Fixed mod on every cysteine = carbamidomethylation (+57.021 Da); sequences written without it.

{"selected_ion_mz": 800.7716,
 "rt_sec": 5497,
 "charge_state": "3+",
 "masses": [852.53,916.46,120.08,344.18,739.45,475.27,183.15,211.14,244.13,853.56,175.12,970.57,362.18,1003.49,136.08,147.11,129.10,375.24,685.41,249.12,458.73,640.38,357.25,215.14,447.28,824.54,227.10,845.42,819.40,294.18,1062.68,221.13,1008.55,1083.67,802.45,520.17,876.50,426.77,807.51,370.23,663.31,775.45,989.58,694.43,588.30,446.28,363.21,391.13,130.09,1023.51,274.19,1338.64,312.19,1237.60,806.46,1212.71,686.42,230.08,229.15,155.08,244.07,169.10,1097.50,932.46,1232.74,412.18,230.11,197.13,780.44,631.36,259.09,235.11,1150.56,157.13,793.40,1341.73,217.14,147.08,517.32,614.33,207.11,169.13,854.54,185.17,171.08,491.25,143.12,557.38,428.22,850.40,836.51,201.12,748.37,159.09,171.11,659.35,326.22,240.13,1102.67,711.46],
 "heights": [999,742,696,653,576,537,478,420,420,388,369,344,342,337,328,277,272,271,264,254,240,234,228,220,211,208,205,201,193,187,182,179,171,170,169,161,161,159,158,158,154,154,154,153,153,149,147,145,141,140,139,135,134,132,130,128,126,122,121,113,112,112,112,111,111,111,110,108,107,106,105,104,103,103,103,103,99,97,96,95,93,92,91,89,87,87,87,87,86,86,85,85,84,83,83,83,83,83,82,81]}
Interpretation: RVGDVIVLPITSFSPGVEQMGAK (very strong, 99%)
Modified residues: none
Monoisotopic mass: 2399.2883 Da
Share of listed intensity explained: 33%
Backbone bonds with an ion: 11 of 22
Ions assigned: 120.08: b2-NH3²⁺, 129.10: y1-H2O, 130.09: y1-NH3, 147.11: y1, 201.12: y2-NH3, 294.18: internal PIT-H2O, 312.19: internal PIT, 370.23: b7²⁺, 426.77: b8²⁺, 458.73: y9²⁺, 640.38: b6, 663.31: y6, 739.45: b7, 819.40: y8, 824.54: a8, 852.53: b8, 916.46: y9, 1003.49: y10, 1062.68: b10, 1150.56: y11, 1232.74: b12-H2O, 1237.60: y12, 1338.64: y13

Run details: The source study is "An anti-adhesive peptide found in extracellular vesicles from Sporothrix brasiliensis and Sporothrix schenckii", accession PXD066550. The biological material was derived from Sporothrix sp. EVs lyophilized, bead-lysed in 8 M urea, reduced (DTT), alkylated (iodoacetamide), trypsin-digested, stage-tip desalted; nanoLC C18 90-min gradient on Orbitrap Exploris 480, DDA with HCD. The protein sample was treated with trypsin for digestion. Peptides were fragmented with HCD and the spectra were recorded on Orbitrap Exploris 480.